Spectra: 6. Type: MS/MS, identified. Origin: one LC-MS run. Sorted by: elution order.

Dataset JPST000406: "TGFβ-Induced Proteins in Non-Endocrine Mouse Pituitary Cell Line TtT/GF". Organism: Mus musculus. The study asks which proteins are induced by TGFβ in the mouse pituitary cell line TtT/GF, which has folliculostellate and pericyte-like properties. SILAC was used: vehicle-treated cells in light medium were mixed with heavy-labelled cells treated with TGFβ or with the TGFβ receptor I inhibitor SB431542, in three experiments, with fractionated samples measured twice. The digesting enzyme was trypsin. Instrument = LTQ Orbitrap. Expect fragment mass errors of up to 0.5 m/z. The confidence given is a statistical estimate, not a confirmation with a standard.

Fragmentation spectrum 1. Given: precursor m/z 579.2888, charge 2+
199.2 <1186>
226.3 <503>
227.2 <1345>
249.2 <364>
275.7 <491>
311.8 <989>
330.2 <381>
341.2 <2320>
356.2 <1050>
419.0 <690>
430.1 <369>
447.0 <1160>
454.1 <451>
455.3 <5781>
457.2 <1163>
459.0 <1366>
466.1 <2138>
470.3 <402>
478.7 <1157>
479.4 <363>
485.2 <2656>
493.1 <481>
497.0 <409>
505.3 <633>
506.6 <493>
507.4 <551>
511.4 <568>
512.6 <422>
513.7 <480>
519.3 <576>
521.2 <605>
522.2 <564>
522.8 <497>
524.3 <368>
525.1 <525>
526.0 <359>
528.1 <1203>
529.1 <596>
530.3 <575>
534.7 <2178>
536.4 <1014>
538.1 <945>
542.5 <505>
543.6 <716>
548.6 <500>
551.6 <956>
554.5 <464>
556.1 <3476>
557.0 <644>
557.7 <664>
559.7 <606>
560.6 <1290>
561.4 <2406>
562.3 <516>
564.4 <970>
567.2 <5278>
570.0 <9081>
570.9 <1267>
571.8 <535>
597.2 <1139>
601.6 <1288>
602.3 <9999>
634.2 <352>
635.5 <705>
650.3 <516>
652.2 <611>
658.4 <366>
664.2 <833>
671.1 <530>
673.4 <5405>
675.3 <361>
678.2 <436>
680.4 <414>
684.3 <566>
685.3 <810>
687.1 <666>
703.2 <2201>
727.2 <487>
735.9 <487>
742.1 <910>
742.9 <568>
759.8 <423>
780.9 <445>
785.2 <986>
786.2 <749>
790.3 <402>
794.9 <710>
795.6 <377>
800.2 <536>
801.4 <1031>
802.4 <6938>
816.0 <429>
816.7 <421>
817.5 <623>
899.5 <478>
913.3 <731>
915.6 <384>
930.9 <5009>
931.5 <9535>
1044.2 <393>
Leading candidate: LLEEAFNC(+57.02)R(+6.02)
ID confidence: 0.99
Other contenders: none close
Calculated mass: 1156.5642 Da; Bond coverage: 6 of 8; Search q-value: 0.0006; Protein: Thimet oligopeptidase (Thop1, Q8C1A5); Location: 239-247
Peak labels: 199.2 (a2+), 227.2 (b2+), 341.2 (y2+), 356.2 (b3+), 455.3 (y3+), 457.2 (y7-H2O++ or a4+), 485.2 (b4+), 570.0 (prec-H2O++), 602.3 (y4+), 673.4 (y5+), 685.3 (b6-H2O+), 802.4 (y6+), 817.5 (b7+), 931.5 (y7+)

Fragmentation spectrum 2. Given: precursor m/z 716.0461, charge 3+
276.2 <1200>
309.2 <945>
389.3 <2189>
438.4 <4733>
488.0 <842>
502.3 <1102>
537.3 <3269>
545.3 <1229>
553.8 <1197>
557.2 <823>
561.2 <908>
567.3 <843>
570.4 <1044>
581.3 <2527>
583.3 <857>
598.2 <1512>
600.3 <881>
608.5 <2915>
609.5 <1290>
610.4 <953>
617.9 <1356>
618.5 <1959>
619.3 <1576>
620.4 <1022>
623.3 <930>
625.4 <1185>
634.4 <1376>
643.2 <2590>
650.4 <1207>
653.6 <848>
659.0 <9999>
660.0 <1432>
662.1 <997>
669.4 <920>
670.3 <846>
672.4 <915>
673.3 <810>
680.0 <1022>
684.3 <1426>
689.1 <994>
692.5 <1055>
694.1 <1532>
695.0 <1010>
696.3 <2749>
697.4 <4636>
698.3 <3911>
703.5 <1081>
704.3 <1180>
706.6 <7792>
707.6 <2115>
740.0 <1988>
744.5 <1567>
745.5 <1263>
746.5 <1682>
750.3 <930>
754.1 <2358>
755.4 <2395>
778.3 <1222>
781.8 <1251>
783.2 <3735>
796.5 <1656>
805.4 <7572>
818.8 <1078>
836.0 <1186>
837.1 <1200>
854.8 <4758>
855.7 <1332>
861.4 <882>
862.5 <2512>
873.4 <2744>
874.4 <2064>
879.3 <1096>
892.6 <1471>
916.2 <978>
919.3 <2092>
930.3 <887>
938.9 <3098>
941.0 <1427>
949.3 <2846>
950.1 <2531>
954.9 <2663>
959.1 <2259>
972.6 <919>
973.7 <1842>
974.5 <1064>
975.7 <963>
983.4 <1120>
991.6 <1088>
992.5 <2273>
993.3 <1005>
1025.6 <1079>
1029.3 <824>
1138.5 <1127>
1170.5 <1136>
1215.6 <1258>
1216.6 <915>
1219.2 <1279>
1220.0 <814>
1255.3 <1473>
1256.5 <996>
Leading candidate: VVAPTISSPVC(+57.02)QEQLVEAGR(+6.02)
ID confidence: 0.90
Other contenders: none close
Calculated mass: 2145.1195 Da; Bond coverage: 10 of 19; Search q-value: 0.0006; Protein: Talin-1 (Tln1, P26039); Location: 722-741
Peak labels: 309.2 (y3+), 438.4 (y4+), 537.3 (y5+), 581.3 (b6+), 598.2 (y10++), 650.4 (y6+), 696.3 (y12++), 740.0 (y13++ or b14-H2O++), 755.4 (b8+), 778.3 (y7+), 783.2 (y14++), 805.4 (b15++), 854.8 (b16++), 938.9 (y17++), 954.9 (b18++)

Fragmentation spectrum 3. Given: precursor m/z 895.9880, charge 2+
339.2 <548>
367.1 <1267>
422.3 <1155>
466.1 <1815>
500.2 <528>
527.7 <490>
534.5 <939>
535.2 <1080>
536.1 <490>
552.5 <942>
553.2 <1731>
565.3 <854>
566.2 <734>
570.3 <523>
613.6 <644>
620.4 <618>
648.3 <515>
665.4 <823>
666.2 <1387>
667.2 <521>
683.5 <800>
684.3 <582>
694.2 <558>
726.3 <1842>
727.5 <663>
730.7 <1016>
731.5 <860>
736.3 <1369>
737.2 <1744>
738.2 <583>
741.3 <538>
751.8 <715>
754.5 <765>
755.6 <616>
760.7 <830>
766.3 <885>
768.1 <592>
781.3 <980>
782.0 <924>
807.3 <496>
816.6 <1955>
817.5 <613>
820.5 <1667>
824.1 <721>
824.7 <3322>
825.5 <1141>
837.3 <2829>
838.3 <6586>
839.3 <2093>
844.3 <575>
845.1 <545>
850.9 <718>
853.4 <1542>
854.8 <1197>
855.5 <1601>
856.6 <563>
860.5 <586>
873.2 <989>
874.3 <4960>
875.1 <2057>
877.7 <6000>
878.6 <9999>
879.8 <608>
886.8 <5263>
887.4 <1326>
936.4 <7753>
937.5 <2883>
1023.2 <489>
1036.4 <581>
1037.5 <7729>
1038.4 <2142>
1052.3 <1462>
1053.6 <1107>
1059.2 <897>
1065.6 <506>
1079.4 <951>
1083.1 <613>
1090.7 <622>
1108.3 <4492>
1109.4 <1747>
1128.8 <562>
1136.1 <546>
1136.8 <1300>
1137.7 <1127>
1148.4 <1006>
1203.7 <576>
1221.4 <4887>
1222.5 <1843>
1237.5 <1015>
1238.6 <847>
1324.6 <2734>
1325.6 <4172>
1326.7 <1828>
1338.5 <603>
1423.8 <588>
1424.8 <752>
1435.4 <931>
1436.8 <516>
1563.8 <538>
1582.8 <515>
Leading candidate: QQVTILATPLPEESMK(+6.02)
ID confidence: 0.99
Other contenders: none close
Calculated mass: 1789.9591 Da; Bond coverage: 6 of 15; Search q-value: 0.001; Protein: Syntaxin-4 (Stx4, P70452); Location: 65-80
Peak labels: 339.2 (b3-NH3+), 500.2 (y4+), 553.2 (b5-NH3+), 570.3 (b5+), 665.4 (b6-H2O+), 666.2 (b6-NH3+), 667.2 (b6-NH3+ 13C), 683.5 (b6+), 726.3 (y6+ or a7+), 736.3 (b7-H2O+), 737.2 (b7-NH3+), 738.2 (b7-NH3+ 13C), 754.5 (b7+), 837.3 (b8-H2O+), 838.3 (b8-NH3+), 855.5 (b8+), 856.6 (b8+ 13C), 886.8 (prec-H2O++), 936.4 (y8+), 937.5 (y8+ 13C), 1037.5 (y9+), 1038.4 (y9+ 13C), 1065.6 (b10+), 1108.3 (y10+), 1109.4 (y10+ 13C), 1221.4 (y11+), 1222.5 (y11+ 13C)

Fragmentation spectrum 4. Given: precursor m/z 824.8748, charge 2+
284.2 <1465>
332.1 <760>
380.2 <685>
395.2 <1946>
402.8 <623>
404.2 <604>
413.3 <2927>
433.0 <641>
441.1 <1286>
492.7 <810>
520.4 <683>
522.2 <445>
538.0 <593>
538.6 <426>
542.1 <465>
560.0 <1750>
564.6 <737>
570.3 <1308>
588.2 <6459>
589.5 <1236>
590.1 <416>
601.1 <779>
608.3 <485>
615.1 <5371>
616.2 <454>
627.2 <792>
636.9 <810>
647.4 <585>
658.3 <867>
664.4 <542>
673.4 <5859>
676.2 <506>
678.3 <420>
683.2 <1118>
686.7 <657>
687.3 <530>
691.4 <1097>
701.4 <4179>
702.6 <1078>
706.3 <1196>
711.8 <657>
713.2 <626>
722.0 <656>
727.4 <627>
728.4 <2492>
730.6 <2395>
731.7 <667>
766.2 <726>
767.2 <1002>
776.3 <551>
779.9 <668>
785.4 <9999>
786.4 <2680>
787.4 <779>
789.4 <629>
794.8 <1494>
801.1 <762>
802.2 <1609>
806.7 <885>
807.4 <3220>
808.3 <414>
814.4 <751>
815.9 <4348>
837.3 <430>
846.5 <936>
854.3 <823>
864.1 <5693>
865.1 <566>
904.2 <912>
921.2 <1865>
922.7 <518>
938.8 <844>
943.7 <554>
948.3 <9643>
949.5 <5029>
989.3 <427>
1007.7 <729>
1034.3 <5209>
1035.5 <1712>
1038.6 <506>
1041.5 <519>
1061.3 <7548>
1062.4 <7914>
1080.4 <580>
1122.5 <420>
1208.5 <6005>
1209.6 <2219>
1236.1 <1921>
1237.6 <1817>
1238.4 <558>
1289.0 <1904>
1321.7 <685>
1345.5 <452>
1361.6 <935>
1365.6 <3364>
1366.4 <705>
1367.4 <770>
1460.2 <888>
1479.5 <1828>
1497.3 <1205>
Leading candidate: GMDHFLYGLSDEMK(+6.02)
ID confidence: 0.99
Other contenders: none close
Calculated mass: 1647.7368 Da; Bond coverage: 9 of 13; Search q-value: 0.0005; Protein: Presequence protease, mitochondrial (Pitrm1, Q8K411); Location: 972-985
Peak labels: 284.2 (y2+), 395.2 (y3-H2O+), 413.3 (y3+), 441.1 (b4+), 560.0 (a5+), 588.2 (b5+), 615.1 (y5+), 616.2 (y5+ 13C), 673.4 (y11++), 683.2 (b6-H2O+), 701.4 (b6+), 702.6 (b6+ 13C), 728.4 (y6+), 767.2 (y7-H2O+), 785.4 (y7+), 786.4 (y7+ 13C), 815.9 (prec-H2O++), 864.1 (b7+), 865.1 (b7+ 13C), 921.2 (b8+), 948.3 (y8+), 949.5 (y8+ 13C), 1034.3 (b9+), 1035.5 (b9+ 13C), 1061.3 (y9+), 1208.5 (y10+), 1209.6 (y10+ 13C), 1345.5 (y11+), 1365.6 (b12+), 1366.4 (b12+ 13C)

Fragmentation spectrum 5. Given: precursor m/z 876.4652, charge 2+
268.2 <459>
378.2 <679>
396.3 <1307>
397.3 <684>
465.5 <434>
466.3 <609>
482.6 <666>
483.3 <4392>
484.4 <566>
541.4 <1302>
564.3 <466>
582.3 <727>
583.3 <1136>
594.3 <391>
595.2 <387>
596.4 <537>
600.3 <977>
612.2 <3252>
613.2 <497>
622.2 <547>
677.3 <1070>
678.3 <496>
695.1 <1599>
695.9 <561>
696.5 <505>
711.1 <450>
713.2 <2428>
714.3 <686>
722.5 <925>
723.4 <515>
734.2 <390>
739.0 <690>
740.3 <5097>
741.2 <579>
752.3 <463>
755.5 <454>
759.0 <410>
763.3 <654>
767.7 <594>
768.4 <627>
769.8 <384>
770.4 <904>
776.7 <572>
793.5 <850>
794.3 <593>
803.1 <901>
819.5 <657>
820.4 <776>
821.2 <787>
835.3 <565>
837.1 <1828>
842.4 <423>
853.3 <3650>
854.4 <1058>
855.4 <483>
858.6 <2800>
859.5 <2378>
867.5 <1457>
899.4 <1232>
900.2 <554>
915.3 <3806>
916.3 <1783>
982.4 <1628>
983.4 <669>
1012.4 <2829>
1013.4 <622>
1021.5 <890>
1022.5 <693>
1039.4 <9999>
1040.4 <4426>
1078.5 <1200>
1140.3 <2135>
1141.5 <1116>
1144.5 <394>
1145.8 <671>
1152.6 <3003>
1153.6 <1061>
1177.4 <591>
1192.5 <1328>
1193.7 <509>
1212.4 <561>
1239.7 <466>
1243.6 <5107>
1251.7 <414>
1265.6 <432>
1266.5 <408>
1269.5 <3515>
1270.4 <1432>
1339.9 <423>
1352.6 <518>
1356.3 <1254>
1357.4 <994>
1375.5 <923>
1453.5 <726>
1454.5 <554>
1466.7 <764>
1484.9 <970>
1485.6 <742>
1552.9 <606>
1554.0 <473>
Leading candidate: AQVTSLLGELQESQSR(+6.02)
ID confidence: 0.99
Other contenders: none close
Calculated mass: 1750.9157 Da; Bond coverage: 12 of 15; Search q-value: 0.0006; Protein: NF-kappa-B essential modulator (Ikbkg, O88522); Location: 144-159
Peak labels: 268.2 (y2+), 396.3 (y3+), 483.3 (y4+), 484.4 (y4+ 13C), 582.3 (b6-H2O+), 583.3 (b6-NH3+), 600.3 (b6+), 612.2 (y5+), 613.2 (y5+ 13C), 695.1 (b7-H2O+), 713.2 (b7+), 714.3 (b7+ 13C), 740.3 (y6+), 741.2 (y6+ 13C), 752.3 (b8-H2O+), 770.4 (b8+), 835.3 (y7-H2O+), 853.3 (y7+), 854.4 (y7+ 13C), 867.5 (prec-H2O++), 899.4 (b9+), 900.2 (b9+ 13C), 982.4 (y8+), 983.4 (y8+ 13C), 1012.4 (b10+), 1013.4 (b10+ 13C), 1021.5 (y9-H2O+), 1039.4 (y9+), 1040.4 (y9+ 13C), 1140.3 (b11+), 1141.5 (b11+ 13C), 1152.6 (y10+), 1153.6 (y10+ 13C), 1251.7 (b12-H2O+), 1265.6 (y11+), 1266.5 (y11+ 13C), 1269.5 (b12+), 1270.4 (b12+ 13C), 1352.6 (y12+), 1466.7 (b14-H2O+), 1484.9 (b14+), 1552.9 (y14+), 1554.0 (y14+ 13C)

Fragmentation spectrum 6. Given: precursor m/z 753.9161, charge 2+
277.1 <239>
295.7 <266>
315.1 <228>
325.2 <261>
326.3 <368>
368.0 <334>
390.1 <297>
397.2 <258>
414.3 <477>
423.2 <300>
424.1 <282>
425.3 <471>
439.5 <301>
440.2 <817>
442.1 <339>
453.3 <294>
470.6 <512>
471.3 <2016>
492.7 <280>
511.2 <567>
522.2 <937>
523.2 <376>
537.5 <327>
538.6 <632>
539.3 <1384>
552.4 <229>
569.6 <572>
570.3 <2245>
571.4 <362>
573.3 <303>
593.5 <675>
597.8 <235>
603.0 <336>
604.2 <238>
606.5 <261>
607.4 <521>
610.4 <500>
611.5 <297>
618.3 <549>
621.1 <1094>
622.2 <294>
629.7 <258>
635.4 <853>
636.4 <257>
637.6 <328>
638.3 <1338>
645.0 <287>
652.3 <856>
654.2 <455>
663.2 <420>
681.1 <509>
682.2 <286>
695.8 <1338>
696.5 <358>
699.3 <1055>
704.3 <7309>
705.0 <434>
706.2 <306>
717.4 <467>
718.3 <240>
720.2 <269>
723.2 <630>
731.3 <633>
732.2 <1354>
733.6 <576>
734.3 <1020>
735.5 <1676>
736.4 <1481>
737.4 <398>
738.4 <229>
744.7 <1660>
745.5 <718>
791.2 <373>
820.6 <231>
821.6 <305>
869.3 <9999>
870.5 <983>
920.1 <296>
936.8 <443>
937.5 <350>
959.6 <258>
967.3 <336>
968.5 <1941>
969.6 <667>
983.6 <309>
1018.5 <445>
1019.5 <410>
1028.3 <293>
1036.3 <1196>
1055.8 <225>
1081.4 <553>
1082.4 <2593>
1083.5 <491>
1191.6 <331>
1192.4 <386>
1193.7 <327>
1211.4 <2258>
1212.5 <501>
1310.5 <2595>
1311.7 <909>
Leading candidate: VPVENVLGEVGGGFK(+6.02)
ID confidence: 0.99
Other contenders: none close
Calculated mass: 1505.8185 Da; Bond coverage: 10 of 14; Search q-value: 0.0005; Protein: Complex I assembly factor ACAD9, mitochondrial (Acad9, Q8JZN5); Location: 284-298
Peak labels: 414.3 (y4+), 471.3 (y5+), 511.2 (a5+), 522.2 (b5-NH3+), 523.2 (b5-NH3+ 13C), 539.3 (b5+), 570.3 (y6+), 571.4 (y6+ 13C), 610.4 (a6+), 621.1 (b6-NH3+), 622.2 (b6-NH3+ 13C), 638.3 (b6+), 699.3 (y7+), 704.3 (y14++), 734.3 (b7-NH3+), 744.7 (prec-H2O++), 869.3 (y9+), 870.5 (y9+ 13C), 937.5 (b9+), 968.5 (y10+), 969.6 (y10+ 13C), 1018.5 (b10-H2O+), 1036.3 (b10+), 1082.4 (y11+), 1083.5 (y11+ 13C), 1211.4 (y12+), 1212.5 (y12+ 13C), 1310.5 (y13+), 1311.7 (y13+ 13C)